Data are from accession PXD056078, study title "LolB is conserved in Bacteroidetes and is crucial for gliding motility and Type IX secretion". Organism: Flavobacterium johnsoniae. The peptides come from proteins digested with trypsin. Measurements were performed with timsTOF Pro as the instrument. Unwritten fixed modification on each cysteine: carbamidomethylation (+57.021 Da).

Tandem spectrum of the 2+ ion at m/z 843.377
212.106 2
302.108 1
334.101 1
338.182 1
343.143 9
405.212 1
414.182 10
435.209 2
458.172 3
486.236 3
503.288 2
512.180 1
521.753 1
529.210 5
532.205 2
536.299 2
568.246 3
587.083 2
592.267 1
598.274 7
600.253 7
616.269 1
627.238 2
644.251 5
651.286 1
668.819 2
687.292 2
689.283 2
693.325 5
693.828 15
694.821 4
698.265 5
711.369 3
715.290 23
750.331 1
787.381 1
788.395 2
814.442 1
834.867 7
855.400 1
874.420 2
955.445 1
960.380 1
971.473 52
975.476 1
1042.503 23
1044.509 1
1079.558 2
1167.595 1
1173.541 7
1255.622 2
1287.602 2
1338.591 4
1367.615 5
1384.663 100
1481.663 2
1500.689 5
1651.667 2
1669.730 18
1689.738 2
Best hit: WDPNMAPYIYMER, 99%
Theoretical neutral mass: 1684.7378 Da
Explained intensity: 72%
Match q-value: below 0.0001
Species: Flavobacterium johnsoniae
Neutral mass: 1684.739 Da
Assigned peaks: 302.108 [b2] | 343.143 [int(PNM)] | 414.182 [int(PNMA)] | 435.209 [y3] | 458.172 [int(DPNM)] | 486.236 [y7^2] | 521.753 [y8^2] | 598.274 [y4] | 644.251 [b5] | 687.292 [a6] | 693.325 [y5-H2O] | 698.265 [b6-NH3] | 715.290 [b6] | 750.331 [y12^2] | 834.867 [precursor-NH3^2] | 874.420 [y6] | 971.473 [y7] | 1042.503 [y8] | 1173.541 [y9] | 1287.602 [y10] | 1367.615 [y11-NH3] | 1384.663 [y11] | 1481.663 [y12-H2O]